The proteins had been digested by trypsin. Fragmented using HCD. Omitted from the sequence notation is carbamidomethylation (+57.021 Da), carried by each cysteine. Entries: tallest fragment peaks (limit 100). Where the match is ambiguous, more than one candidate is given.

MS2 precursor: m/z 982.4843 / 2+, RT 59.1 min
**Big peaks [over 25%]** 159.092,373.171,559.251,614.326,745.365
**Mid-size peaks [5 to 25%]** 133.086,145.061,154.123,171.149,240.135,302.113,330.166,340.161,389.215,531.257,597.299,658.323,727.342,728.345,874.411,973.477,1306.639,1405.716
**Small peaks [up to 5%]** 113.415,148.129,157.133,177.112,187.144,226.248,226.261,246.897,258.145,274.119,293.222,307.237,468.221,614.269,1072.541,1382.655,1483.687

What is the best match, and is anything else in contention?
(carb)-TIDWVSFVEVMPQNQK (probable, 90%)

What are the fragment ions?
y3 389.215
y5 614.326
y8 973.477
y9 1072.541
y11 1306.639
y12 1405.716
b1 145.061
b2 258.145
b3 373.171
b4 559.251
b5 658.323
y5-NH3 597.299
y6-NH3 728.345
b2-H2O 240.135
b6-H2O 727.342
b7-H2O 874.411
a4 531.257
internal-DW-CO 274.119
internal-DW 302.113
internal-PQN 340.161
internal-PQNQ 468.221
imm(W) 159.092

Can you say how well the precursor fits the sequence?
The expected m/z is 982.4828, making the error +1.6 ppm.

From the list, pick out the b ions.
b1, b2, b3, b4 and b5.

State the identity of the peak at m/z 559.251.
The ion b4 accounts for m/z 559.251: the first 4 residues (TIDW), charge 1+.

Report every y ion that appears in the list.
y3, y5, y8, y9, y11 and y12.